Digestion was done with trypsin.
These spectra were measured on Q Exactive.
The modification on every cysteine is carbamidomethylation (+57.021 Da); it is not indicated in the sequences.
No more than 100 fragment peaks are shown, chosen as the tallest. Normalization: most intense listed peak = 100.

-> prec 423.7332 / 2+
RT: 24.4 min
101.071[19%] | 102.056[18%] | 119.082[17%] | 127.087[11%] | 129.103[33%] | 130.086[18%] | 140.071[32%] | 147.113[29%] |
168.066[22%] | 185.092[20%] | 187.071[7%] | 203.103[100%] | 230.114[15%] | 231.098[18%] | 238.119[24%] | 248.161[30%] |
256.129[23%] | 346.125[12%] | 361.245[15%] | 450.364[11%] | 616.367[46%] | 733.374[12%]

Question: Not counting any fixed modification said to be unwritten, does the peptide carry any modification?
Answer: Negative.

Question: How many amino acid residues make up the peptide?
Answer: The peptide is 8 residues long.

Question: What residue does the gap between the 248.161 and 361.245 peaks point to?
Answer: For a gap of 113.084, the match is leucine or isoleucine (L/I), with residue mass 113.084.

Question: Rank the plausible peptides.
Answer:
1. TEGPTITK 0.98

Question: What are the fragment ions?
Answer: 147.113: y(1); 248.161: y(2); 361.245: y(3); 616.367: y(6); 231.098: b(2); 129.103: y(1)-18; 130.086: y(1)-17; 203.103: a(2); 187.071: EG internal; 238.119: GPT-18 internal; 256.129: GPT internal; 102.056: imm. E

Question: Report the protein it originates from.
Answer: Periostin (POSTN, F6Y0G5), residues 695 to 702.

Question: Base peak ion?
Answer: Identity of m/z 203.103: a(2) - the first 2 residues (TE), charge 1+, minus CO.

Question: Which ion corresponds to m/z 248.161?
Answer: m/z 248.161, ion y(2), the last 2 residues (TK), charge 1+.